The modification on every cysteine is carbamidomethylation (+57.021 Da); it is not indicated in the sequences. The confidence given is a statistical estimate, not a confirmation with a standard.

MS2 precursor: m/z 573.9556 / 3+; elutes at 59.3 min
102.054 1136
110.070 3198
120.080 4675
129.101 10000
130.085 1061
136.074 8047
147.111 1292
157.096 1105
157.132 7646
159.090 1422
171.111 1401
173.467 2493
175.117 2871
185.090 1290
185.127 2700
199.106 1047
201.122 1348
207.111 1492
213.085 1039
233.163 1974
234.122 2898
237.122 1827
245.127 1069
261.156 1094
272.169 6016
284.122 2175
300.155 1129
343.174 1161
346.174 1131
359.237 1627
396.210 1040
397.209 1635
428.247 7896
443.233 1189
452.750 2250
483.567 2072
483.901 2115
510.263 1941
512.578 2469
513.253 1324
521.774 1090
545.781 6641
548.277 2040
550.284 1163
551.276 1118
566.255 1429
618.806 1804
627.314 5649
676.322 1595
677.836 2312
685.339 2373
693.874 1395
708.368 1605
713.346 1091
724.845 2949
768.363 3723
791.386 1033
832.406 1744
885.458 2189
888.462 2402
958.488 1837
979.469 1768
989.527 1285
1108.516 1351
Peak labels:
157.132 → a2
272.169 → y2
120.080 → Imm-F
768.363 → y12++
110.070 → Imm-H
724.845 → b12++
175.117 → y1
185.127 → b2
512.578 → y12+++
685.339 → y5
483.901 → y11+++ 13C
483.567 → y11+++
548.277 → y4
618.806 → y9++
979.469 → y7
832.406 → y6
676.322 → y10++
1108.516 → y8
343.174 → y5++
102.054 → Imm-E
Assignment: AISPDKEFFHFEPR
Reliability: almost certain
Competing matches: none found
PTMs: none; Mass error: +1.9 ppm; Share of listed intensity explained: 36%; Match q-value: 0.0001; Source protein: NAD(P) transhydrogenase, mitochondrial (ROHU_027523, A0A498MHD6); Position in protein: 377-390; Neutral mass: 1718.845 Da; Residues the ladder does not order: A1-I2, F11-E12

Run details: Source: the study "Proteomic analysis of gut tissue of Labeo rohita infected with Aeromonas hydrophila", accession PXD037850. In terms of species, the sample is from Labeo rohita. Sample details: material: intestine tissue; treatment: vehicle (PBS injection); time: 48 hours post infection. Digest: trypsin. Instrument and fragmentation method: Orbitrap Fusion, HCD.